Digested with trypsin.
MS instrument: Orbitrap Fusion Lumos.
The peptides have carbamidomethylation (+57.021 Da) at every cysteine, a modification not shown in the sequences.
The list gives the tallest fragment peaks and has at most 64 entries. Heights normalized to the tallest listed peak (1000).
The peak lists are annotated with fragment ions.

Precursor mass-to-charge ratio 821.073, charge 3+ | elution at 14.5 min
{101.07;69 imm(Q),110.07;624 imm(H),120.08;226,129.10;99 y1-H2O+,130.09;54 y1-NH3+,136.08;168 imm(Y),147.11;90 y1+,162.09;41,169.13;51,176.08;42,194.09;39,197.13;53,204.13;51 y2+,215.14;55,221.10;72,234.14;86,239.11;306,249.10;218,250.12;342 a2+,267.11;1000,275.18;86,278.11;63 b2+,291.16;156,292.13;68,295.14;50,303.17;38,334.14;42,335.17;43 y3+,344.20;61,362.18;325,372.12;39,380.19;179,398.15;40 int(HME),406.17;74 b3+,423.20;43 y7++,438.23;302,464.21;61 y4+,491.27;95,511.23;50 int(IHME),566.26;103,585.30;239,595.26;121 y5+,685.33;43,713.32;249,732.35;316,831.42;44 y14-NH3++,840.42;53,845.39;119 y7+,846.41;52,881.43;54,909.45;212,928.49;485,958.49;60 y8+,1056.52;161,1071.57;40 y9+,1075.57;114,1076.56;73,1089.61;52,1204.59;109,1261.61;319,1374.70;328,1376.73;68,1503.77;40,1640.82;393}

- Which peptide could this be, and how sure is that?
  * NYQYTLHNIDQLLIHMEMGK [0.99]